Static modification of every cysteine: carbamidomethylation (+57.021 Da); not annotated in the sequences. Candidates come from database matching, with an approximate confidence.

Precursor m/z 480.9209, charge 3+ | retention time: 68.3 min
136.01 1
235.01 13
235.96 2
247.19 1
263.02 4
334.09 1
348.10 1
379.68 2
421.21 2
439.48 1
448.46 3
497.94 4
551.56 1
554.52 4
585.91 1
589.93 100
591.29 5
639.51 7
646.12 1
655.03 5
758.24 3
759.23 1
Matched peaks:
235.01	a2+
263.02	b2+
497.94	y8++
554.52	y9++
589.93	y10++
639.51	y11++
758.24	y6+
759.23	y6+ 13C
ID: YVALVHPDIERE [high]
Calculated monoisotopic mass: 1439.7409 Da
Mass error: -0.0 ppm
Cleavages seen: 5 of 11
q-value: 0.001
Source protein: Eukaryotic translation initiation factor 6 (tif6, O94476)
Protein positions: 113-124
Stretches of unproven order: V5-H6, P7-E12

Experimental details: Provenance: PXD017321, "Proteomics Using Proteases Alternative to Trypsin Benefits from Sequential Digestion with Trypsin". The sample was taken from Schizosaccharomyces pombe OY26. Tandem mass spectra were obtained on LTQ Orbitrap Elite by means of CID fragmentation. Fragments were measured at unit resolution, so match them within 0.5 m/z.